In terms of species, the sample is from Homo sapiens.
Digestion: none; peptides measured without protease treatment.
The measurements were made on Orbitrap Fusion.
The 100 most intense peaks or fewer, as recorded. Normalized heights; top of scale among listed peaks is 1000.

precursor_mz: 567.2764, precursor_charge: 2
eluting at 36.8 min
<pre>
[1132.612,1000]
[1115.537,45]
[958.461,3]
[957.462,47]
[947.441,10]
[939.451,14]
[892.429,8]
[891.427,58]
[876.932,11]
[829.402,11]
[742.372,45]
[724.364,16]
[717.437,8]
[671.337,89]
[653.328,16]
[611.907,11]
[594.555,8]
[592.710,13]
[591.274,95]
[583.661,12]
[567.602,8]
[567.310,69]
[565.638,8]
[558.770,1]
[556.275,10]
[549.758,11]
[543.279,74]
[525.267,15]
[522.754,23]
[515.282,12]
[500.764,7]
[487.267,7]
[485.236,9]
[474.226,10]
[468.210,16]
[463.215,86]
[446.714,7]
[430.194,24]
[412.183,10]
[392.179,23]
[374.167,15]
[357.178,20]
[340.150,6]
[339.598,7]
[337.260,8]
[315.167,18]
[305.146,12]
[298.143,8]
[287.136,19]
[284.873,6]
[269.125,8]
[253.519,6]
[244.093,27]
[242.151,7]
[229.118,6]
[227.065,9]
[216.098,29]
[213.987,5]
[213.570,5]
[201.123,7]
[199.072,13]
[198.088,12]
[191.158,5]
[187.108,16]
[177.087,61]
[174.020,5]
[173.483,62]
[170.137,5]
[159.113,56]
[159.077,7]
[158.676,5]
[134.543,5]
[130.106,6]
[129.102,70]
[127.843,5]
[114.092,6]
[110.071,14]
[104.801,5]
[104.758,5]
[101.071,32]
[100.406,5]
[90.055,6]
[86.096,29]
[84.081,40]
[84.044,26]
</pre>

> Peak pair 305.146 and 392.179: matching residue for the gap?
Gap of 87.033 observed, consistent with residue mass 87.032 for serine (S).

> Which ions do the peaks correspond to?
90.06 [y_1], 177.09 [y_2], 305.15 [y_3], 392.18 [y_4], 463.22 [y_5], 591.27 [y_6], 947.44 [y_9], 187.11 [b_2], 315.17 [b_3], 430.19 [b_4], 543.28 [b_5], 671.34 [b_6], 742.37 [b_7], 829.40 [b_8], 957.46 [b_9], 159.08 [y_2-H2O], 287.14 [y_3-H2O], 374.17 [y_4-H2O], 298.14 [b_3-NH3], 412.18 [b_4-H2O], 525.27 [b_5-H2O], 653.33 [b_6-H2O], 724.36 [b_7-H2O], 939.45 [b_9-H2O], 159.11 [a_2], 515.28 [a_5], 357.18 [int. QDL], 485.24 [int. QDLQ], 84.04 [Imm-Q-NH3], 86.10 [Imm-L/I], 101.07 [Imm-Q], 958.46 [b_9 13C]

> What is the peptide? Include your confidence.
1) SVQDLQASQSA (99%)

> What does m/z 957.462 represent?
Identity of m/z 957.462: b_9 - the first 9 residues (SVQDLQASQ), charge 1+.

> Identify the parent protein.
Metal cation symporter ZIP14 (SLC39A14, Q15043), residues 311 to 321.

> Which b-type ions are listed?
b2, b3, b4, b5, b6, b7, b8 and b9.